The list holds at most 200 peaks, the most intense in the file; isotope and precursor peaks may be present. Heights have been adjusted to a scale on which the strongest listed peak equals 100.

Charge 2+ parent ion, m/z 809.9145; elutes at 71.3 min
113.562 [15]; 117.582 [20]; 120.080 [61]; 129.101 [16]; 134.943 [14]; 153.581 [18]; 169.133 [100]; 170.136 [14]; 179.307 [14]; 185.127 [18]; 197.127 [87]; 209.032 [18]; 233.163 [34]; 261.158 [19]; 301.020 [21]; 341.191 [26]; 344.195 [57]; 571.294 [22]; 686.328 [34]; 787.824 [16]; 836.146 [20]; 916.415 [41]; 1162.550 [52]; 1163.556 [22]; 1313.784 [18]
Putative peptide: FIPVFVTEN[+0.9840]MVGHK, fairly confident, 90%
Chemical formula: C76H115N17O20S
Monoisotopic mass: 1617.8225 Da
Cleavages seen: 6 of 13
Source protein: Small ribosomal subunit protein uS19 (rpsS, A0A0K2G9L0)
Residues: 57-70
Species: Nitrospira moscoviensis
Interpreted peaks:
120.080	imm(F)
129.101	y1-H2O
233.163	a2
261.158	b2
341.191	y3
344.195	internal PVF
571.294	y5
686.328	y6
916.415	y8
1162.550	y10
1163.556	y10 M+1

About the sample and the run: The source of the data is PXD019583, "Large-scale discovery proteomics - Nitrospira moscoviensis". Species of origin: Nitrospira moscoviensis. Protease used: trypsin. Spectra from Q Exactive.